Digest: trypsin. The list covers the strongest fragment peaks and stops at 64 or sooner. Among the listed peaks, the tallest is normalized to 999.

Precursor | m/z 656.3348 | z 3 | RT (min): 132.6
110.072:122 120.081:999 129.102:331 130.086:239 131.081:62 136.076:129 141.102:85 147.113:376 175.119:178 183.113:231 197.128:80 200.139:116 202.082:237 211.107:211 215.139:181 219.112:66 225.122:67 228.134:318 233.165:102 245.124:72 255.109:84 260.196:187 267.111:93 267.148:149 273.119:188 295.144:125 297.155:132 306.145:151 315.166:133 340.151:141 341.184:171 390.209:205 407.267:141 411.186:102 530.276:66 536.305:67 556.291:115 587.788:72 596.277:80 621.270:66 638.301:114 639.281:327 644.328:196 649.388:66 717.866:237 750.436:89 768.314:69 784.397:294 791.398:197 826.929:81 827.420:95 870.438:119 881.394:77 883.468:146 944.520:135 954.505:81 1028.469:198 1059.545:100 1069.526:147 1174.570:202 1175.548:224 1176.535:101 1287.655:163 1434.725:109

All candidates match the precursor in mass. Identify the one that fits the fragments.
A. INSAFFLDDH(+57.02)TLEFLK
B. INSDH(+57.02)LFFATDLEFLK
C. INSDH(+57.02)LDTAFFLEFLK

INSAFFLDDH(+57.02)TLEFLK (A). The matched b and y ions number 19 for A, 9 for B and 9 for C.

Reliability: highly likely, 90%
Matched peaks: imm(H) = 110.072, imm(F) = 120.081, y1-18 = 129.102, y1-17 = 130.086, y1 = 147.113, TL-18 internal = 197.128, a2 = 200.139, NS internal = 202.082, b2-17 = 211.107, TL internal = 215.139, AF internal = 219.112, b2 = 228.134, NSA-18 internal = 255.109, y2 = 260.196, FF-28 internal = 267.148, NSA internal = 273.119, FF internal = 295.144, b3-18 = 297.155, SAF internal = 306.145, b3 = 315.166, y3 = 407.267, y8^2+ = 530.276, y4 = 536.305, y9^2+ = 587.788, y10^2+ = 644.328, y5 = 649.388, y11^2+ = 717.866, y6 = 750.436, y12^2+ = 791.398, y14^2+ = 870.438, y7 = 944.520, y8 = 1059.545, y9 = 1174.570, y10 = 1287.655, y11 = 1434.725